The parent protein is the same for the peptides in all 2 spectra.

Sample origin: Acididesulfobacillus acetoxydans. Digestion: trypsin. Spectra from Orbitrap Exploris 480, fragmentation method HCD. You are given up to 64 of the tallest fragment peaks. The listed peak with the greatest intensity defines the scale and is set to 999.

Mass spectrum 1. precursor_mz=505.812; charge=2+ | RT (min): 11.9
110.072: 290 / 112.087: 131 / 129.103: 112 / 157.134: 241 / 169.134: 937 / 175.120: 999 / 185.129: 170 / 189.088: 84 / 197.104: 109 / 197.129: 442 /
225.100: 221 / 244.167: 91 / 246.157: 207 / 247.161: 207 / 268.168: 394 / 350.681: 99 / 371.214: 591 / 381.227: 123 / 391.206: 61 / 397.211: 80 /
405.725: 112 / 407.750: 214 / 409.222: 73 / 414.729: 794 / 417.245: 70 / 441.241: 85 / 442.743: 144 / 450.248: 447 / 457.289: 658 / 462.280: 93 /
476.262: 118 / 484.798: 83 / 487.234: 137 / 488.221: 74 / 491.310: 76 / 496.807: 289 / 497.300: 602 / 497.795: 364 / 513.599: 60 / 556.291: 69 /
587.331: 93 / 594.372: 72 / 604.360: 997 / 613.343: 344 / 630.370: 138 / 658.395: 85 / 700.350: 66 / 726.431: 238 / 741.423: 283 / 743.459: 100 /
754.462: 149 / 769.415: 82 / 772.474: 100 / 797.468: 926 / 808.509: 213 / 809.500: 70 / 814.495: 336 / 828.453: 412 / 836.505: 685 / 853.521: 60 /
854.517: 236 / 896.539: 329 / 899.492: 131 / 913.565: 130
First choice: PVAIGRLER
Match confidence: 99%
Annotation: Imm-R-NH3 at 112.09; int(AI-CO) at 157.13; a2 at 169.13; y1 at 175.12; int(AI) at 185.13; b2 at 197.13; b3 at 268.17; y7++ at 407.75; y3 at 417.25; y8++ at 457.29; prec-H2O++ at 496.81; prec-NH3++ at 497.30; b6 at 594.37; y5-NH3 at 613.34; y5 at 630.37; y6-NH3 at 726.43; y6 at 743.46; y7-NH3 at 797.47; a8 at 808.51; y7 at 814.50; b8 at 836.51; y8-NH3 at 896.54; y8 at 913.57

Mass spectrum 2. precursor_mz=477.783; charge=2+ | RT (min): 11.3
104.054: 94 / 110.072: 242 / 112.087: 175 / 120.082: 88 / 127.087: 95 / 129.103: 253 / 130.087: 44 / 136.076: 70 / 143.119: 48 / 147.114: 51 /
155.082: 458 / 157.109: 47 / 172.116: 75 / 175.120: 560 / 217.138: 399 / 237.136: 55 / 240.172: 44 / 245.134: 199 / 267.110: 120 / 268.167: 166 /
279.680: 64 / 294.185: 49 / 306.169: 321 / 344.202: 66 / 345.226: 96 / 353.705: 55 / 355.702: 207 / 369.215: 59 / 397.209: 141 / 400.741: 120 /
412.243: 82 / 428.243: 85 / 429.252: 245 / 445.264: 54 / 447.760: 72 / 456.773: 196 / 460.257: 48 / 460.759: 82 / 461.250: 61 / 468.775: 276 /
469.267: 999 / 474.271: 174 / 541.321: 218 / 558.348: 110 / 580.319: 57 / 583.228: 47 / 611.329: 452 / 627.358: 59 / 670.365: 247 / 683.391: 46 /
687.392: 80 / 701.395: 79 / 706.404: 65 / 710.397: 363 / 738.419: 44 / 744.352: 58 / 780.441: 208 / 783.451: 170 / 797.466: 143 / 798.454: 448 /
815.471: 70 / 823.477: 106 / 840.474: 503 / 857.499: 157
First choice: PGLELNRR
Match confidence: 99%
Annotation: Imm-R-NH3 at 112.09; a2 at 127.09; b2 at 155.08; y1-H2O at 157.11; y1 at 175.12; a3 at 240.17; b3 at 268.17; y4++ at 279.68; y5++ at 344.20; a4 at 369.22; b4 at 397.21; y6++ at 400.74; y3-NH3 at 428.24; y7++ at 429.25; y3 at 445.26; prec-H2O++ at 468.78; prec-NH3++ at 469.27; y4-NH3 at 541.32; y4 at 558.35; y5-NH3 at 670.37; y5 at 687.39; b7 at 780.44; y6-NH3 at 783.45; y7-NH3 at 840.47; y7 at 857.50

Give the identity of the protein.
Ferredoxin-NADP+ reductase (DEACI_2509, A0A8S0VXP4).

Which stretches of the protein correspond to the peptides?
PVAIGRLER (110-118), PGLELNRR (405-412).

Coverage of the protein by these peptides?
17 of its 467 residues (4%).